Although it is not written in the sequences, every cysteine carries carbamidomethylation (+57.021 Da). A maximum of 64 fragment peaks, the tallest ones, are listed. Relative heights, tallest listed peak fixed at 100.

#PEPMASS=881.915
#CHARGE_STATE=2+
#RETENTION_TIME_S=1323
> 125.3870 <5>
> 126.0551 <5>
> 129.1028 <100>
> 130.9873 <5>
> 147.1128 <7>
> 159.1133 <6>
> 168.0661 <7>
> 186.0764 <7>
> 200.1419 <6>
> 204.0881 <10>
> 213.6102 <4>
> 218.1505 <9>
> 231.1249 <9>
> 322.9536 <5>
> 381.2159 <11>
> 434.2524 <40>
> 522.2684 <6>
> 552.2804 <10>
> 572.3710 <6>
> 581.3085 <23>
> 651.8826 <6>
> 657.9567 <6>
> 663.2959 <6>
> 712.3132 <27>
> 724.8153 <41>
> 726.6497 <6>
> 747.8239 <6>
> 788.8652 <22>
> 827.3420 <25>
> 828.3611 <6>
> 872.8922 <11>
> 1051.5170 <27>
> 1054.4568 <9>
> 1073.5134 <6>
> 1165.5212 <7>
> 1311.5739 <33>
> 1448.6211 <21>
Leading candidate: SVKHEQNIDCGGGYAK, 99%
Modified residues: only the fixed ones; Elemental formula: C73H115N23O26S; Calculated monoisotopic mass: 1761.8104 Da; Cleavages seen: 12 of 15; Protein: Calreticulin (NEMVEDRAFT_v1g61368, A7RK57); Organism: Nematostella vectensis; Residues the ladder does not order: S1-V2, N7-I8
Labelled peaks: 129.1028 -> y1-H2O, 724.8153 -> y13^2+, 434.2524 -> b4-H2O, 1311.5739 -> y12, 1051.5170 -> b9, 712.3132 -> y7, 827.3420 -> y8, 581.3085 -> b5, 788.8652 -> y14^2+, 1448.6211 -> y13, 381.2159 -> y3, 872.8922 -> precursor-H2O^2+, 552.2804 -> y6, 218.1505 -> y2, 1054.4568 -> y10, 147.1128 -> y1, 159.1133 -> a2, 663.2959 -> b12^2+, 200.1419 -> y2-H2O

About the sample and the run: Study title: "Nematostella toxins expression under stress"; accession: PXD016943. Organism of origin: Nematostella vectensis. The sample: material: whole polyps (3 females pooled); strain: North Carolina population; treatment: control (20 °C, normal conditions). Proteolysis: trypsin. Measured on Q Exactive (HCD).